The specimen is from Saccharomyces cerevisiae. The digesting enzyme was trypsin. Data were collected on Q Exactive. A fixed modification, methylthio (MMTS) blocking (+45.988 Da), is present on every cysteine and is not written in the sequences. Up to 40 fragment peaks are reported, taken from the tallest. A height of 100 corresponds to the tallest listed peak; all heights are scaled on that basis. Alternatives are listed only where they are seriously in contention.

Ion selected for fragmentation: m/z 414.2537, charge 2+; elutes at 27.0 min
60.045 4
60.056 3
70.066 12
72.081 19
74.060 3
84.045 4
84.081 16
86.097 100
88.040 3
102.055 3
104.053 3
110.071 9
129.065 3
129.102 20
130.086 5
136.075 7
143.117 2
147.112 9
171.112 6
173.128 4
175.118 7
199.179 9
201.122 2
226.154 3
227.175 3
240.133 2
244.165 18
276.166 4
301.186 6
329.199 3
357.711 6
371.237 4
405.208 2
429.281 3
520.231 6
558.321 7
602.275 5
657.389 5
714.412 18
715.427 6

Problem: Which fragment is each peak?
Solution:
- y1 +K, 147.112
- y2 +P, 244.165
- y3 +G, 301.186
- y4 +K, 429.281
- y5 +E, 558.321
- y6 +V, 657.389
- y6++, 329.199
- y7 +G, 714.412
- y7++, 357.711
- b2 +LG, 171.112
- y1-H2O, 129.102
- y1-NH3, 130.086
- y2-H2O, 226.154
- a2, 143.117
- imm(P), 70.066
- imm(V), 72.081
- imm(E-H2O), 84.045
- imm(K-NH3), 84.081
- imm(L/I), 86.097
- imm(E), 102.055

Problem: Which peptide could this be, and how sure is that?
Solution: LGVEKGPK - very strong

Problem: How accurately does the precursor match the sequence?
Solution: Error in ppm: +1.9 (calculated m/z 414.2529).

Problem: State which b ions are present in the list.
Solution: b2.

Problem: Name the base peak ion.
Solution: The ion imm(L/I) accounts for m/z 86.097: the immonium ion of leucine or isoleucine.